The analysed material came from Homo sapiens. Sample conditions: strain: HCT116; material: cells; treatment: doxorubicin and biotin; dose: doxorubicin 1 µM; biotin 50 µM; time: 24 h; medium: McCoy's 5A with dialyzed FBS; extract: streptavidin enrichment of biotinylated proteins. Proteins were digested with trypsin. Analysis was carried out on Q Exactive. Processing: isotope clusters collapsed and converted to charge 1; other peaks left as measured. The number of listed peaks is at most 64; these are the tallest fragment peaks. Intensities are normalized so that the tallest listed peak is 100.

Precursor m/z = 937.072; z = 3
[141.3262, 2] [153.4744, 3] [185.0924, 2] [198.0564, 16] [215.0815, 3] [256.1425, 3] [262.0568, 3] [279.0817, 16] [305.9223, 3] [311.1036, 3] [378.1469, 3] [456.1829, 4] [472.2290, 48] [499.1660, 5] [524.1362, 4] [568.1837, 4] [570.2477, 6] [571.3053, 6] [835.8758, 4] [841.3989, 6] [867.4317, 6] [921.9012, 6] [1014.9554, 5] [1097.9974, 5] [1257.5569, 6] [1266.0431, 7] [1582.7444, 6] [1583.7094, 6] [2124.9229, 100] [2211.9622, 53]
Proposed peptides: {"MM(+15.99)YGVSPWGDSPIDFEDSAHVPCPR": "65%", "M(+15.99)MYGVSPWGDSPIDFEDSAHVPCPR": "25%"}
Localization is not certain.
Neutral mass: 2808.194 Da
What each peak is for the first candidate: 185.0924 internal SP, 215.0815 b2-CH4SO, 279.0817 b2, 311.1036 internal M(+15.99)Y, 378.1469 b3-CH4SO, 456.1829 internal PWGD, 472.2290 y4, 499.1660 b4, 571.3053 y5, 1257.5569 y11, 1266.0431 y23(2+), 1582.7444 y14, 2124.9229 y19, 2211.9622 y20